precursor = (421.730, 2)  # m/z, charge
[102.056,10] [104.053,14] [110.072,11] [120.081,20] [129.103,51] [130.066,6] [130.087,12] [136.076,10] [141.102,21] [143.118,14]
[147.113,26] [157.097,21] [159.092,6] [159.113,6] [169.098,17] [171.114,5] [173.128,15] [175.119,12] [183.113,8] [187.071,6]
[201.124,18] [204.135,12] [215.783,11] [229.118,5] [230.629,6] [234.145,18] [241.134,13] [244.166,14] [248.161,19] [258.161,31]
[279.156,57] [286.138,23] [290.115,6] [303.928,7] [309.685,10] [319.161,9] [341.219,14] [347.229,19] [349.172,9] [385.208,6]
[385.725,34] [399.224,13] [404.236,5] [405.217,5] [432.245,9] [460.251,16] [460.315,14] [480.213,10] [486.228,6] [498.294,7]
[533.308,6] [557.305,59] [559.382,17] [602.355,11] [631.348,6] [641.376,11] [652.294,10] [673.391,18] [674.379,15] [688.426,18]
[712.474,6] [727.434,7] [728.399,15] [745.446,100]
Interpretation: WVPPTSR - 75% / something unlisted - 25%
Neutral mass: 841.445 Da
Annotation:
[102.056,10](?) [104.053,14](?) [110.072,11](?) [120.081,20](?) [129.103,51](?) [130.066,6](?) [130.087,12](?) [136.076,10](?) [141.102,21](?) [143.118,14](?)
[147.113,26](?) [157.097,21](?) [159.092,6](immonium W) [159.113,6](?) [169.098,17](?) [171.114,5](?) [173.128,15](?) [175.119,12](y1) [183.113,8](?) [187.071,6](?)
[201.124,18](?) [204.135,12](?) [215.783,11](?) [229.118,5](?) [230.629,6](y4^2) [234.145,18](?) [241.134,13](?) [244.166,14](?) [248.161,19](?) [258.161,31](a2)
[279.156,57](y5^2) [286.138,23](?) [290.115,6](?) [303.928,7](?) [309.685,10](?) [319.161,9](?) [341.219,14](?) [347.229,19](?) [349.172,9](?) [385.208,6](?)
[385.725,34](?) [399.224,13](?) [404.236,5](?) [405.217,5](?) [432.245,9](?) [460.251,16](y4) [460.315,14](?) [480.213,10](?) [486.228,6](?) [498.294,7](?)
[533.308,6](?) [557.305,59](y5) [559.382,17](?) [602.355,11](?) [631.348,6](?) [641.376,11](?) [652.294,10](?) [673.391,18](?) [674.379,15](?) [688.426,18](?)
[712.474,6](?) [727.434,7](?) [728.399,15](?) [745.446,100](?)

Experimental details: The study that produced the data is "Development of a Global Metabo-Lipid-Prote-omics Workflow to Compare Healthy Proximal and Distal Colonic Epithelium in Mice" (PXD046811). organism=Mus musculus. Digested with trypsin. The instrument in this experiment was Q Exactive HF-X; ions were fragmented by HCD.